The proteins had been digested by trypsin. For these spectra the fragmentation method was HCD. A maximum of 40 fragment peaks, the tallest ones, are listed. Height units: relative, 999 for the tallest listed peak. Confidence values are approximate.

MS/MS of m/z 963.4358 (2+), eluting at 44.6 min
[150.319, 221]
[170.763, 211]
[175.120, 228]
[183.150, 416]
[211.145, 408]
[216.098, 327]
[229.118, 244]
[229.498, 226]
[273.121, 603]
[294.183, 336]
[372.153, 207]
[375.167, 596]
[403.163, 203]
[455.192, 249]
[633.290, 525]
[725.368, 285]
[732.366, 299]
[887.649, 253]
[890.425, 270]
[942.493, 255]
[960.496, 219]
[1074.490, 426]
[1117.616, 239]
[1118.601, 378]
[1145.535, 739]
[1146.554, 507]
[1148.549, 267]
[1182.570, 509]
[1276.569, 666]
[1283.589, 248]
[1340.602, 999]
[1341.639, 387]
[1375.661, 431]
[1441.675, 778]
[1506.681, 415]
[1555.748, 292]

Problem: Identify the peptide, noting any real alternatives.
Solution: TNGFMVMADSFSMNVFK 99%

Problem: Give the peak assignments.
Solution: y10 1145.535; y11 1276.569; b3 273.121; y12 1375.661; y9 1074.490; y13 1506.681; y2 294.183; b2 216.098; y6 725.368; b4-17 403.163

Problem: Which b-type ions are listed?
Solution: b2 and b3.

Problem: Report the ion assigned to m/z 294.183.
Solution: The ion at m/z 294.183 is y2, corresponding to the last 2 residues (FK), charge 1+.